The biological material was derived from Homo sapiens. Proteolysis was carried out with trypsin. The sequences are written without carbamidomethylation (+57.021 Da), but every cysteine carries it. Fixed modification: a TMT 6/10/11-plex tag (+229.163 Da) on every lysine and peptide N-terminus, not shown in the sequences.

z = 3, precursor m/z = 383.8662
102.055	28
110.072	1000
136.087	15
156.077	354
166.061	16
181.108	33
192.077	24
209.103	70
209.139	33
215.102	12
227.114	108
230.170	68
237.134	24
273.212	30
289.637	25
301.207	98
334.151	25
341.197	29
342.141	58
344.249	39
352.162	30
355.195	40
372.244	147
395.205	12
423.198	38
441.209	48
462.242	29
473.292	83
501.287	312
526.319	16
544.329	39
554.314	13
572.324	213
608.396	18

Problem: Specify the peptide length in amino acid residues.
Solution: It has 9 residues.

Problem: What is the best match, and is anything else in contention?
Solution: AAEAHVDAH (very high, 99%)

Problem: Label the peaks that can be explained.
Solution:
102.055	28 [immonium E]
110.072	1000 [immonium H]
136.087	15 [?]
156.077	354 [y1]
166.061	16 [?]
181.108	33 [?]
192.077	24 [?]
209.103	70 [y2-H2O]
209.139	33 [int HV-CO]
215.102	12 [int VD]
227.114	108 [y2]
230.170	68 [intact tag]
237.134	24 [int HV]
273.212	30 [a1]
289.637	25 [y5 2+]
301.207	98 [b1]
334.151	25 [?]
341.197	29 [?]
342.141	58 [y3]
344.249	39 [a2]
352.162	30 [int HVD]
355.195	40 [b5 2+]
372.244	147 [b2]
395.205	12 [?]
423.198	38 [y4-H2O]
441.209	48 [y4]
462.242	29 [b7 2+]
473.292	83 [a3]
501.287	312 [b3]
526.319	16 [?]
544.329	39 [a4]
554.314	13 [b4-H2O]
572.324	213 [b4]
608.396	18 [?]

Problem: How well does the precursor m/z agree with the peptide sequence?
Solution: The calculated m/z comes out at 383.8665, for an error of -0.8 ppm.

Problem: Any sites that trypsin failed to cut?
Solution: No.

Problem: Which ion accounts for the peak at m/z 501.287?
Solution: m/z 501.287 is labelled b3, which refers to the first 3 residues (AAE), charge 1+.